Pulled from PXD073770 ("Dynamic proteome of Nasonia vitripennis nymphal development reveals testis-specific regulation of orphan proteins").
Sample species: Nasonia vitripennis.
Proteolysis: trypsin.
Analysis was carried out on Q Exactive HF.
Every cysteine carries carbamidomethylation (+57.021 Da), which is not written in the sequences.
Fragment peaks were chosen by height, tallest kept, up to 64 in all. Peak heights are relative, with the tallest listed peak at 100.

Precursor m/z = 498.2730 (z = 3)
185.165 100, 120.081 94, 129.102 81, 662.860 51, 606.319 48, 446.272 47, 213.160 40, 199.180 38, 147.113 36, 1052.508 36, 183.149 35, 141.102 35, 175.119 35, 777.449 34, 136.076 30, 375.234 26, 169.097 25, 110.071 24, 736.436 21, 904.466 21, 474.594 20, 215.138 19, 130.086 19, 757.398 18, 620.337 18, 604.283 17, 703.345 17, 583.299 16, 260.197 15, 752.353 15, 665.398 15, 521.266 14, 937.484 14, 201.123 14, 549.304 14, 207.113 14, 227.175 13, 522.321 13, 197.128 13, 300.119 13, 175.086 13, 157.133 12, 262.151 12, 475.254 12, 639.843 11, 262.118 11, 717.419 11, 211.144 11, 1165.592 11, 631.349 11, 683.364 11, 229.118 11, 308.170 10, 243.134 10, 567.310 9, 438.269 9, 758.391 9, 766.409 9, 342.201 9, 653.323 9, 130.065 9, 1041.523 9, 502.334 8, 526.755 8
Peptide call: APLGLHFHASW[Oxidation]LK, moderate, 65%; alternatively something unlisted, very weak, 35%
Measured neutral mass: 1491.797 Da
Marked peaks: 147.11 [y1], 260.20 [y2], 549.30 [y4], 620.34 [y5], 757.40 [y6], 904.47 [y7], 1041.52 [y8], 521.27 [y8^2], 606.32 [y10^2], 662.86 [y11^2], 474.59 [y12^3], 169.10 [b2], 129.10 [y1-H2O], 130.09 [y1-NH3], 141.10 [a2], 308.17 [int(GLH)], 110.07 [imm(H)], 120.08 [imm(F)]